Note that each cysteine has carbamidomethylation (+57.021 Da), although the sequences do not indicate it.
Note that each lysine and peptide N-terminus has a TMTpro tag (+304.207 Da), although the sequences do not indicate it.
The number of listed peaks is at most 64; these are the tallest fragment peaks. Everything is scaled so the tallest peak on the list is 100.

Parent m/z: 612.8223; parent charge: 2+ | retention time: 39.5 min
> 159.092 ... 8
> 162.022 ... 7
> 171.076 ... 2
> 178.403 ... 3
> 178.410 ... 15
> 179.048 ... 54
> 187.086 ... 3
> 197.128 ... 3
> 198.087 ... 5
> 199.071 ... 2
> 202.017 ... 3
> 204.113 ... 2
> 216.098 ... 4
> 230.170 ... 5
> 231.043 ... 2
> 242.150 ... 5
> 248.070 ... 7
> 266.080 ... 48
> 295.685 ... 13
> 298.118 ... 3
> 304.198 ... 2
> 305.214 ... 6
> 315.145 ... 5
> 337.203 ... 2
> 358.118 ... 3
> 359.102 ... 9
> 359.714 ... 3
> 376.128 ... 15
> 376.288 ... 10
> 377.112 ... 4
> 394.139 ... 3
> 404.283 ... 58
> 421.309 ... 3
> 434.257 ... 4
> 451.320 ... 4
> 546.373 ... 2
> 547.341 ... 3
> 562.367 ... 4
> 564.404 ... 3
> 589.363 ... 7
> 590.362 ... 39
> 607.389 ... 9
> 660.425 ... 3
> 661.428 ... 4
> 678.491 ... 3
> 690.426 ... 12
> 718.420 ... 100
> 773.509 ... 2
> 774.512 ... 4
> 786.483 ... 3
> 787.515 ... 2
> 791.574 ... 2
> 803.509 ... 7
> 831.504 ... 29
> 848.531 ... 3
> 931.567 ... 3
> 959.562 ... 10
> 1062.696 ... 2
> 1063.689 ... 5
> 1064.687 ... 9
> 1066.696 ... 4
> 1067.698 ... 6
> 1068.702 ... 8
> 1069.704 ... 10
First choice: VWQIQSC
How sure: secure
Formula: C48[13C]7H86N12[15N]2O15S
Error: +0.6 ppm
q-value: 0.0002
Source protein: ADP-ribosylation factor-like protein 3 (ARL3, P36405)
Taxon: Homo sapiens
Measured neutral mass: 1223.630 Da
Order taken from the database: none
Identified fragments:
- y(1), 179.05
- y(2), 266.08
- y(3), 394.14
- b(1), 404.28
- b(2), 590.36
- b(3), 718.42
- b(4), 831.50
- b(5), 959.56
- y(2)-H2O, 248.07
- y(3)-H2O, 376.13
- y(3)-NH3, 377.11
- a(1), 376.29
- a(2), 562.37
- a(3), 690.43
- a(4), 803.51
- a(5), 931.57
- internal-QS-H2O, 198.09
- internal-QS, 216.10
- internal-QI, 242.15
- internal-WQ, 315.15
- imm W, 159.09
- whole tag, 305.21

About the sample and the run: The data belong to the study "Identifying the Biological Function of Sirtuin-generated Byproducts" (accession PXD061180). The biological material was derived from Homo sapiens. Sample details: strain: HCT116; material: cell lysate; extract: soluble fraction after 48-58 °C heat gradient; multiplexed treatments: water control, O-acetyl-ADP-ribose, ADP-ribose, nicotinamide, NAD, AMP (1 mM each). The peptides come from proteins digested with trypsin. For these measurements the instrument was Orbitrap Fusion Lumos and fragmentation was done by HCD.